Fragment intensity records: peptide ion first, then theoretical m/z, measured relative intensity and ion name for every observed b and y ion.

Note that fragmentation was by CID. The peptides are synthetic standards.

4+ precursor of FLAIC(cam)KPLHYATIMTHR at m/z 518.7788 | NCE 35
156.593|1 = y2^2
175.119|1 = y1
182.094|1 = y4^3
207.116|1 = y3^2
253.471|1 = y6^3
261.160|8 = b2
272.637|2 = y4^2
277.150|1 = y7^3
312.178|1 = y2
329.179|1 = y5^2
331.504|1 = y8^3
332.197|3 = b3
360.872|1 = b9^3
367.207|1 = b6^2
377.191|1 = y9^3
379.703|1 = y6^2
413.226|5 = y3
415.221|1 = y7^2
415.227|1 = b10^3
415.733|1 = b7^2
438.906|1 = b11^3
445.281|1 = b4
447.236|1 = y11^3
489.934|1 = y12^3
510.283|5 = b13^3
540.805|1 = b9^2
543.278|10 = y13^3
544.266|6 = y4
553.963|1 = b14^3
565.282|1 = y9^2
580.973|12 = y14^3
604.652|100 = y15^3
605.312|31 = b5
622.336|1 = b10^2
657.350|1 = y5
657.855|1 = b11^2
708.379|5 = b12^2
733.407|1 = b6
758.398|2 = y6
764.921|5 = b13^2
829.435|1 = y7
830.441|1 = b14^2
830.459|1 = b7
870.955|1 = y14^2
906.474|1 = y15^2
943.543|1 = b8
992.498|1 = y8
1080.602|1 = b9
1339.694|1 = y11

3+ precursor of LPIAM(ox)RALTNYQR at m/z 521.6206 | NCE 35
175.119|1 = y1
211.144|9 = b2
233.624|1 = y3^2
290.646|1 = y4^2
303.178|2 = y2
324.228|3 = b3
341.169|2 = y5^2
349.705|1 = b6^2
385.223|7 = b7^2
395.265|2 = b4
433.230|1 = y7^2
441.765|8 = b8^2
466.241|3 = y3
492.289|4 = b9^2
511.281|3 = y8^2
542.301|1 = b5
549.310|1 = b10^2
580.284|5 = y4
584.798|9 = y9^2
620.317|51 = y10^2
630.842|1 = b11^2
676.859|100 = y11^2
681.331|11 = y5
694.871|2 = b12^2
698.402|1 = b6
725.385|62 = y12^2
769.439|1 = b7
794.416|2 = y6
865.453|1 = y7
882.523|1 = b8
983.571|1 = b9
1168.589|1 = y9
1260.677|1 = b11

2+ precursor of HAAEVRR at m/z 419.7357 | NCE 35
175.119|99 = y1
205.095|3 = b4^2
209.103|83 = b2
280.140|10 = b3
280.169|10 = y4^2
315.688|13 = y5^2
331.220|8 = y2
351.206|26 = y6^2
409.183|48 = b4
430.288|42 = y3
508.251|13 = b5
559.331|18 = y4
630.368|74 = y5
664.353|100 = b6
701.405|31 = y6

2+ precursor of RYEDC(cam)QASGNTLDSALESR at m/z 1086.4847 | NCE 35
320.172|1 = b2
391.194|1 = y3
449.214|7 = b3
504.278|1 = y4
534.214|1 = b9^2
553.278|1 = y10^2
564.241|62 = b4
575.315|1 = y5
591.236|1 = b10^2
625.305|1 = y12^2
641.759|1 = b11^2
662.347|100 = y6
698.302|1 = b12^2
724.272|3 = b5
777.374|4 = y7
799.331|1 = b14^2
834.850|1 = b15^2
852.331|4 = b6
862.381|1 = y16^2
890.458|3 = y8
891.392|1 = b16^2
923.368|5 = b7
926.903|1 = y17^2
991.505|3 = y9
1008.434|1 = y18^2
1010.400|4 = b8
1067.421|3 = b9
1105.548|2 = y10
1162.570|4 = y11
1181.464|3 = b10
1249.602|5 = y12
1282.512|2 = b11
1320.639|3 = y13
1395.596|6 = b12
1448.698|1 = y14
1510.623|82 = b13
1597.655|1 = b14
1608.728|49 = y15
1668.692|2 = b15
1723.755|6 = y16
1781.776|3 = b16
1852.798|1 = y17
1910.818|10 = b17
1997.851|2 = b18

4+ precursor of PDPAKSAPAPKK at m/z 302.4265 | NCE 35
147.113|1 = y1
148.437|1 = y4^3
180.788|1 = y5^3
186.634|4 = y3^2
204.467|1 = y6^3
213.087|37 = b2
222.152|1 = y4^2
233.478|3 = y7^3
255.140|2 = b5^2
270.679|10 = y5^2
275.208|1 = y2
276.176|2 = y8^3
306.197|1 = y6^2
310.140|1 = b3
332.206|100 = y10^3
334.174|15 = b7^2
349.713|4 = y7^2
354.198|2 = b11^3
370.549|5 = y11^3
372.261|13 = y3
381.177|3 = b4
382.701|7 = b8^2
413.761|1 = y8^2
418.219|1 = b9^2
443.298|1 = y4
449.279|2 = y9^2
466.745|1 = b10^2
497.806|1 = y10^2
509.272|1 = b5
540.350|2 = y5
611.388|1 = y6
667.341|1 = b7
698.420|1 = y7

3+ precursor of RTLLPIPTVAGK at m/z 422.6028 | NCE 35
147.113|1 = y1
186.124|1 = b3^2
187.624|1 = y4^2
204.134|1 = y2
238.147|1 = y5^2
242.666|2 = b4^2
258.156|1 = b2
275.171|1 = y3
286.674|50 = y6^2
291.192|100 = b5^2
343.216|1 = y7^2
347.734|56 = b6^2
371.240|3 = b3
374.240|1 = y4
391.742|12 = y8^2
396.261|1 = b7^2
446.784|1 = b8^2
448.284|1 = y9^2
475.287|2 = y5
484.324|28 = b4
496.319|1 = b9^2
531.837|1 = b10^2
555.350|4 = y11^2
560.348|1 = b11^2
572.340|82 = y6
581.377|4 = b5
685.424|1 = y7
694.461|26 = b6
782.477|2 = y8
892.561|1 = b8
991.630|1 = b9

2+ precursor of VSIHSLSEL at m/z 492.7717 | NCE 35
187.108|5 = b2
219.129|2 = b4^2
261.145|8 = y2
300.192|1 = b3
319.187|1 = b6^2
343.179|1 = y6^2
348.177|21 = y3
362.703|2 = b7^2
427.224|78 = b8^2
437.251|23 = b4
443.237|6 = y8^2
461.261|11 = y4
524.283|4 = b5
548.293|10 = y5
637.367|40 = b6
685.352|5 = y6
724.399|39 = b7
798.436|17 = y7
853.441|100 = b8
885.468|9 = y8

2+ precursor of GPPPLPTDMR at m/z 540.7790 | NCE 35
155.081|3 = b2
175.119|1 = y1
252.134|9 = b3
306.159|26 = y2
310.147|1 = y5^2
349.187|1 = b4
366.689|1 = y6^2
415.215|1 = y7^2
421.186|1 = y3
462.271|10 = b5
463.742|100 = y8^2
512.268|4 = y9^2
522.234|3 = y4
559.324|1 = b6
619.287|13 = y5
660.372|1 = b7
732.371|1 = y6
775.398|22 = b8
829.424|44 = y7
906.439|1 = b9
926.476|72 = y8
1023.529|1 = y9

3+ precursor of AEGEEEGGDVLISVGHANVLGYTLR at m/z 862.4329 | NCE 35
258.108|1 = b3
288.203|1 = y2
305.171|1 = y5^2
387.151|3 = b4
389.251|1 = y3
411.248|1 = y7^2
468.269|1 = y8^2
516.194|3 = b5
552.314|1 = y4
572.317|3 = y10^2
600.828|6 = y11^2
609.336|5 = y5
645.236|5 = b6
650.362|3 = y12^2
693.878|20 = y13^2
702.258|2 = b7
722.420|5 = y6
750.420|6 = y14^2
759.279|1 = b8
806.962|8 = y15^2
821.488|2 = y7
825.884|1 = b17^2
856.496|1 = y16^2
874.306|1 = b9
914.010|7 = y17^2
932.440|2 = b19^2
935.531|5 = y8
942.521|24 = y18^2
971.031|100 = y19^2
973.375|3 = b10
988.982|1 = b20^2
1006.568|4 = y9
1017.492|1 = b21^2
1035.553|59 = y20^2
1086.459|3 = b11
1099.024|1 = b22^2
1100.074|63 = y21^2
1143.627|2 = y10
1149.548|1 = b23^2
1164.595|6 = y22^2
1193.106|59 = y23^2
1199.543|2 = b12
1200.648|5 = y11
1206.090|1 = b24^2
1257.627|1 = y24^2
1286.575|1 = b13
1299.717|1 = y12
1385.643|1 = b14
1386.749|2 = y13
1442.665|1 = b15
1499.833|1 = y14
1579.724|1 = b16
1612.917|1 = y15
1711.985|1 = y16
1764.803|1 = b18

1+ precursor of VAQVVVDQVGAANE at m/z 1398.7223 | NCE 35
398.240|1 = b4
404.178|1 = y4
461.199|1 = y5
497.308|5 = b5
560.267|2 = y6
596.377|7 = b6
688.326|5 = y7
711.404|6 = b7
803.353|7 = y8
839.462|39 = b8
902.421|7 = y9
938.531|81 = b9
995.552|18 = b10
1001.490|4 = y10
1066.589|59 = b11
1100.558|2 = y11
1137.626|100 = b12
1228.617|3 = y12
1251.669|27 = b13
1299.654|1 = y13

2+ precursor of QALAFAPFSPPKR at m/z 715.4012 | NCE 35
200.103|1 = b2
303.214|1 = y2
313.187|7 = b3
366.214|3 = y6^2
384.224|5 = b4
400.267|1 = y3
450.259|2 = y8^2
497.319|22 = y4
523.793|1 = y9^2
531.293|5 = b5
559.311|5 = y10^2
584.352|12 = y5
602.330|16 = b6
615.853|16 = y11^2
628.345|1 = b12^2
651.372|4 = y12^2
699.382|1 = b7
731.420|2 = y6
828.473|100 = y7
846.451|1 = b8
899.510|38 = y8
933.483|5 = b9
1030.536|1 = b10
1046.578|26 = y9
1117.615|18 = y10
1127.588|1 = b11
1230.699|6 = y11
1255.683|3 = b12
1301.736|1 = y12

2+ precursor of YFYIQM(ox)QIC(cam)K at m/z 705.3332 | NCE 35
307.143|29 = y2
311.139|41 = b2
412.194|4 = y6^2
420.228|13 = y3
468.736|2 = y7^2
474.202|62 = b3
548.286|19 = y4
550.267|91 = y8^2
587.286|20 = b4
623.802|10 = y9^2
695.321|42 = y5
715.345|4 = b5
823.380|100 = y6
862.380|13 = b6
936.464|68 = y7
990.439|13 = b7
1099.527|88 = y8
1103.523|40 = b8
1246.596|2 = y9
1263.554|27 = b9

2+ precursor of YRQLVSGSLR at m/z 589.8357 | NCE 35
175.119|16 = y1
260.148|3 = y5^2
288.203|4 = y2
309.682|1 = y6^2
320.172|32 = b2
374.211|1 = b6^2
375.235|2 = y3
432.257|23 = y4
446.238|1 = b8^2
448.230|7 = b3
508.304|6 = y9^2
519.289|70 = y5
561.314|13 = b4
618.357|48 = y6
660.383|39 = b5
731.441|45 = y7
747.415|10 = b6
804.436|10 = b7
859.500|100 = y8
891.468|27 = b8
1004.552|39 = b9
1015.601|1 = y9